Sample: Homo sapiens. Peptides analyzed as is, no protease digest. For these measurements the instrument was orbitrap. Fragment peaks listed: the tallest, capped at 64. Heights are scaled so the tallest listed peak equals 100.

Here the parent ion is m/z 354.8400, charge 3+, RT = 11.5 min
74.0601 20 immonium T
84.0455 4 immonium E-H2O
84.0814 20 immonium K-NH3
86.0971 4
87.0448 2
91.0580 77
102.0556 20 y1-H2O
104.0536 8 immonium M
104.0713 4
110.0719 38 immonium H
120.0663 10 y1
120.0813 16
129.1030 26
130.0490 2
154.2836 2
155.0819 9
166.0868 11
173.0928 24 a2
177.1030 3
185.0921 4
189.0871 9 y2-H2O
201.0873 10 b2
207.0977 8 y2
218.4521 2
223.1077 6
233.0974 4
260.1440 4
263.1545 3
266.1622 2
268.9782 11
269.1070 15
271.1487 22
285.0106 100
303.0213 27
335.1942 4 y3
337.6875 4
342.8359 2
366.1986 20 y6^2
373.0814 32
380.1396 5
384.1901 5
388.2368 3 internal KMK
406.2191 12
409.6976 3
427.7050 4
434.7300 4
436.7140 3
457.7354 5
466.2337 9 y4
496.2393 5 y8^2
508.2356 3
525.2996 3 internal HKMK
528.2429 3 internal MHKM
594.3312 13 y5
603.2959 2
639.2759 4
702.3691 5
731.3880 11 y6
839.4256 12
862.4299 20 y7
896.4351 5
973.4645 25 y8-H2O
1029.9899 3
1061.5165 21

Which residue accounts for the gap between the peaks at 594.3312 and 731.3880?
That is a gap of 137.0568, so it matches histidine (H) (residue mass 137.0589).

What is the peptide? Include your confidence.
AEMHKMKST (0.99)

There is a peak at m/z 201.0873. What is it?
m/z: 201.0873 | Ion: b2 | Description: the first 2 residues (AE), charge 1+

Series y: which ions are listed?
y1, y2, y3, y4, y5, y6, y7 and y8.